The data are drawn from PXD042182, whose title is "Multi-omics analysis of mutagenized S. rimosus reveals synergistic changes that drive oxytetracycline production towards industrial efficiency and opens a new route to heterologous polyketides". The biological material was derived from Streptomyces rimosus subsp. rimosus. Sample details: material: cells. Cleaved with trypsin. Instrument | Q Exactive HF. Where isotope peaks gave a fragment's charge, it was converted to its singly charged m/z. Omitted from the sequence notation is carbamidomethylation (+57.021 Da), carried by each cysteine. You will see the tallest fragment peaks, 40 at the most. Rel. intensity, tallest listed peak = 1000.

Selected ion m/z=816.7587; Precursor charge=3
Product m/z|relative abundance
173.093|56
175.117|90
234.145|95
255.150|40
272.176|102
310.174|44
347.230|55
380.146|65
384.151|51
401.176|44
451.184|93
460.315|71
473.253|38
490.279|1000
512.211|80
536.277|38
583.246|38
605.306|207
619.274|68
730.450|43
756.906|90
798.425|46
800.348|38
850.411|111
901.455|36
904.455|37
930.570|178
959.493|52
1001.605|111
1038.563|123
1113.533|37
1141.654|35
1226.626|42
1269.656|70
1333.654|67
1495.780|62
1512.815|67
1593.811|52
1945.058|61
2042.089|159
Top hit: ATYDISVSVPDGNQALSNGVLLSK (0.90)
Modifications: none | Mass error: -0.0 ppm | Cleavages seen: 9 of 23 | Observed mass: 2447.254 Da | Order not fixed by the main ion series: A1-T2, Y3-D4, I5-V9, P10-Q14, L16-S17, N18-V20, S23-K24
Identified fragments:
- 234.145: y2
- 347.230: y3
- 460.315: y4
- 730.450: y7
- 930.570: y9
- 1001.605: y10
- 1512.815: y15
- 756.906: y15(2+)
- 173.093: b2
- 451.184: b4
- 1495.780: y15-NH3
- 380.146: int TYD
- 384.151: int PDGN
- 512.211: int PDGNQ
- 583.246: int PDGNQA